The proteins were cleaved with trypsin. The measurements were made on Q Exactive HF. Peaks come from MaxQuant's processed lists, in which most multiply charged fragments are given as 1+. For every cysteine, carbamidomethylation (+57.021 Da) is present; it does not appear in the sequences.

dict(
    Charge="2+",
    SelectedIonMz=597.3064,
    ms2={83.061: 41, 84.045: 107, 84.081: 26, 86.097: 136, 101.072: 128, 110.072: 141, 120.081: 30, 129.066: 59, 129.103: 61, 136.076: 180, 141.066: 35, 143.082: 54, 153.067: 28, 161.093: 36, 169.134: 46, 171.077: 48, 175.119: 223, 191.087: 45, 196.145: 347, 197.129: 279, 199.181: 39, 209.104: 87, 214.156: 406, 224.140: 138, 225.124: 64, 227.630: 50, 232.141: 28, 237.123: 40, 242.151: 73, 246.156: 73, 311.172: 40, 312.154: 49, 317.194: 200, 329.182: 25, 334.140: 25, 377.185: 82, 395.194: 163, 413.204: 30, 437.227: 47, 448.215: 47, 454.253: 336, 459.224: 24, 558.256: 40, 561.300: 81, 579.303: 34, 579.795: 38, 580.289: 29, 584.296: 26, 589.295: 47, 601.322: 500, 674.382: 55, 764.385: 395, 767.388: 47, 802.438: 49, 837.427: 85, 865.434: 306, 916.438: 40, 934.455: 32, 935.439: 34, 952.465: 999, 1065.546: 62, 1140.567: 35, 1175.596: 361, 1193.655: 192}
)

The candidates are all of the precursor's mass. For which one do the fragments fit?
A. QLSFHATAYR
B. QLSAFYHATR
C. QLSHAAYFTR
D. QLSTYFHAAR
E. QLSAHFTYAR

The answer is D.

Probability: 99%
Explained peaks: [(84.045, "imm(Q-NH3)"), (86.097, "imm(L/I)"), (101.072, "a(1)+"), (110.072, "imm(H)"), (120.081, "imm(F)"), (136.076, "imm(Y)"), (143.082, "internal-AA"), (175.119, "y(1)+"), (209.104, "internal-HA"), (214.156, "a(2)+"), (224.140, "b(2)-H2O+"), (225.124, "b(2)-NH3+"), (242.151, "b(2)+"), (246.156, "y(2)+"), (311.172, "b(3)-H2O+"), (312.154, "b(3)-NH3+"), (317.194, "y(3)+"), (329.182, "b(3)+"), (413.204, "b(4)-NH3+"), (437.227, "y(4)-NH3+"), (454.253, "y(4)+"), (584.296, "y(5)-NH3+"), (601.322, "y(5)+"), (764.385, "y(6)+"), (865.434, "y(7)+"), (934.455, "y(8)-H2O+"), (935.439, "y(8)-NH3+"), (952.465, "y(8)+"), (1065.546, "y(9)+")]